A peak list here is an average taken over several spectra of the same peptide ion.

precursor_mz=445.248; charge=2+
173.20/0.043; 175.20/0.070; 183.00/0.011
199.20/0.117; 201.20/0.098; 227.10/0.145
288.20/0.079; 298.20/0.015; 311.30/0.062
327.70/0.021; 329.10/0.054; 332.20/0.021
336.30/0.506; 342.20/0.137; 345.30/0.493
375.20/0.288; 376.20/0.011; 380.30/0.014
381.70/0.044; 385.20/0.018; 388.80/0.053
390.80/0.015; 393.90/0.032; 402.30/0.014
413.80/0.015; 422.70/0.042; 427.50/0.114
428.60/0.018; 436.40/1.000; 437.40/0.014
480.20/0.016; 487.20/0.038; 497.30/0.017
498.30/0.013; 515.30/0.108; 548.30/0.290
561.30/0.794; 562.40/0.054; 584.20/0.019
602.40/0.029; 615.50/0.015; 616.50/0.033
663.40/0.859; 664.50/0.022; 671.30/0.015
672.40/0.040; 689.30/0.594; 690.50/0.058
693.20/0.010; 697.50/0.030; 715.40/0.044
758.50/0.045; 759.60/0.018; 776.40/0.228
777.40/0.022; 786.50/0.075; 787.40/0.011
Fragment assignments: 175.20 -> y1, 288.20 -> y2, 375.20 -> y3, 561.30 -> y4, 689.30 -> y5, 345.30 -> y5++, 776.40 -> y6, 388.80 -> y6++, 201.20 -> b2, 329.10 -> b3, 515.30 -> b4, 602.40 -> b5, 715.40 -> b6, 672.40 -> y5-NH3, 336.30 -> y5-H2O++, 758.50 -> y6-H2O, 311.30 -> b3-H2O, 697.50 -> b6-H2O, 173.20 -> a2, 436.40 -> prec-H2O++, 376.20 -> y3 13C, 562.40 -> y4 13C, 759.60 -> y6-H2O 13C, 777.40 -> y6 13C
Ranking:
#1 LSQWSLR, probability 0.99
PTMs: none
Calculated monoisotopic mass: 888.4818 Da
Share of listed intensity explained: 67%
Protein match: Adenylosuccinate lyase (ade8, O60105)
Species: Schizosaccharomyces pombe
Order not shown by the fragments: none

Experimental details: Sample organism: Schizosaccharomyces pombe. Acquired with CID fragmentation. Fragment m/z values are accurate only to about 0.5.